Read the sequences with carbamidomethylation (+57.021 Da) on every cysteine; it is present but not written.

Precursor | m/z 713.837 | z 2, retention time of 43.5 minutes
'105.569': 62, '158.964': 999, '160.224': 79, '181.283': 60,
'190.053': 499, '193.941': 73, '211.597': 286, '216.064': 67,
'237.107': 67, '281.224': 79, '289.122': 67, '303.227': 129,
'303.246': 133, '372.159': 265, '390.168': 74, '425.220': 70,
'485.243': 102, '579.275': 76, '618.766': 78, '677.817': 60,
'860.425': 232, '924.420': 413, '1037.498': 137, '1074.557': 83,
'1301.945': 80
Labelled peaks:
y9: 924.420
y10 +L: 1037.498
b1 +[+42.0106]-M[+15.9949]: 190.053
b2 +V: 289.122
b3 +T: 390.168
y9-CH4SO: 860.425
y11-CH4SO: 1074.557
b3-H2O: 372.159
b4-H2O: 485.243
Possible sequences:
#1 [+42.0106]-M[+15.9949]VTLSNTSM[+15.9949]VGGR, high
PTMs: acetylation on the N-terminus, oxidation on M1 and oxidation on M9 | Intensity explained: 44% | Bonds covered: 4 of 12 | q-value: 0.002 | From protein: Photosystem II CP43 reaction center protein (psbC, P09193) | Position in protein: 1-13 | Taxon: Synechocystis sp.

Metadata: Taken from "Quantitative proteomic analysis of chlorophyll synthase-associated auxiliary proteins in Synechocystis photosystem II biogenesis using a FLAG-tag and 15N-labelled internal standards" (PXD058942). Sample organism: Synechocystis sp. PCC 6803. Sample details: strain: FLAG-ChlG/ΔchlG/ΔhliC; genotype: FLAG-tagged ChlG, chlG deletion, hliC knockout; material: thylakoid membranes; treatment: high light (300 µmol photons m-2 s-1); time: 2 h high light; medium: BG11; extract: anti-FLAG pulldown of FLAG-ChlG complexes. The protease used was trypsin. Which instrument? Q Exactive HF.